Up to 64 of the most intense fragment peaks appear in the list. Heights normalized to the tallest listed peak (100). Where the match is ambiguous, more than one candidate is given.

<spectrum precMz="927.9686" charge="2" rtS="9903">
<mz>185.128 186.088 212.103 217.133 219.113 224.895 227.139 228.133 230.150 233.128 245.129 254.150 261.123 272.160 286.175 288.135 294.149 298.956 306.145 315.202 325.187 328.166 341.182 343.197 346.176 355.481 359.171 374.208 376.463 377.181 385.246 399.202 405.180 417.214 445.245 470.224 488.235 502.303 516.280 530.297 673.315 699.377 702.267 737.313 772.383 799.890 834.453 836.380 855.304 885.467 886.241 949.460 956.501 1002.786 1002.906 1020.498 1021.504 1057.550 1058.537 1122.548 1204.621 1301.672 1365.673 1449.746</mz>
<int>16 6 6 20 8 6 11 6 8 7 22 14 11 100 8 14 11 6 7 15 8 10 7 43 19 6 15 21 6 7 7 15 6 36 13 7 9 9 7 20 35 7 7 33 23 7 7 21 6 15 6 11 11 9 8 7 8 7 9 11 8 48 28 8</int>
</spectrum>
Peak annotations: 272.160 -> b3 | 1301.672 -> y12-CH4SO | 343.197 -> b4 | 417.214 -> internal-PFTA | 673.315 -> y6-CH4SO | 737.313 -> y6 | 1365.673 -> y12 | 772.383 -> y7-CH4SO | 836.380 -> y7 | 530.297 -> internal-PFTAI | 346.176 -> internal-PFT | 315.202 -> a4 | 885.467 -> y8-CH4SO | 254.150 -> b3-H2O | 294.149 -> y2 | 949.460 -> y8 | 956.501 -> y9-CH4SO | 328.166 -> internal-PFT-H2O | 488.235 -> y4-CH4SO | 286.175 -> internal-TAI | 230.150 -> y2-CH4SO | 1204.621 -> y11-CH4SO | 1021.504 -> y9 isotope | 325.187 -> b4-H2O | 1057.550 -> y10-CH4SO | 1020.498 -> y9 | 385.246 -> internal-TAIV | 405.180 -> y3-H2O
Best match: SALAFPFTAIVGQEEM(+15.99)K, 99%
Modified residues: oxidation on M16; Elemental formula: C84H131N19O26S; Calculated mass: 1853.9233 Da; Explained intensity: 62%; Taxon: Chlorobaculum tepidum; Observed mass: 1853.923 Da; Residues whose order the peaks leave open: S1-L3, P6-T8, G12-E15, M16-K17

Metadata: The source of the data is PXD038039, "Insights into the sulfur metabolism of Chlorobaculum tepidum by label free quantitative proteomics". Species: Chlorobaculum tepidum TLS. Sample conditions: material: whole cell lysate; time: 40 hours post incubation. Protease used: trypsin. How were the ions fragmented? By HCD.